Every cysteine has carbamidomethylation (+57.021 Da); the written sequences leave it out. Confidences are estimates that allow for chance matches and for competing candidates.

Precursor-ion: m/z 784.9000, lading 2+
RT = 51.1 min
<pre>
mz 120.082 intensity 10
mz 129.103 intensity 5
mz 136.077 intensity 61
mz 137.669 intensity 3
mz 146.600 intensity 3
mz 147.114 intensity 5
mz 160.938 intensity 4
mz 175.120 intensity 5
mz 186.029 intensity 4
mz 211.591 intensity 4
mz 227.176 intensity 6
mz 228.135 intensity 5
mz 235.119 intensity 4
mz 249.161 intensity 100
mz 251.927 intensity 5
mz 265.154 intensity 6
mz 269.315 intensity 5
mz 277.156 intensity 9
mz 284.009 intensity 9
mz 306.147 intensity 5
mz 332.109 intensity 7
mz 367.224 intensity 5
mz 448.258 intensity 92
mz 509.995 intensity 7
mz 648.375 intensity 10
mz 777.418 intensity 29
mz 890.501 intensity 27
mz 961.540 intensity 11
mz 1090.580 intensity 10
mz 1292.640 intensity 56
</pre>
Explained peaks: [(147.114, "y1"), (448.258, "y4"), (648.375, "y6"), (777.418, "y7"), (890.501, "y8"), (961.540, "y9"), (1090.580, "y10"), (1292.640, "y12"), (277.156, "b2"), (129.103, "y1-H2O"), (249.161, "a2"), (332.109, "internal SDE"), (120.082, "Imm-F"), (136.077, "Imm-Y")]
Candidate: YISDEALESLPGFK
Reliability: confident, 99%
Mods: none
Bonds covered: 8 of 13
From protein: Glycerophosphocholine cholinephosphodiesterase ENPP6 (ENPP6, Q6UWR7)
Protein positions: 38-51
Organism: Homo sapiens
Measured neutral mass: 1567.785 Da
Order taken from the database: Y1-I2, S3-D4, S9-L10, P11-F13

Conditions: Sample origin: Homo sapiens. The method of fragmentation was HCD.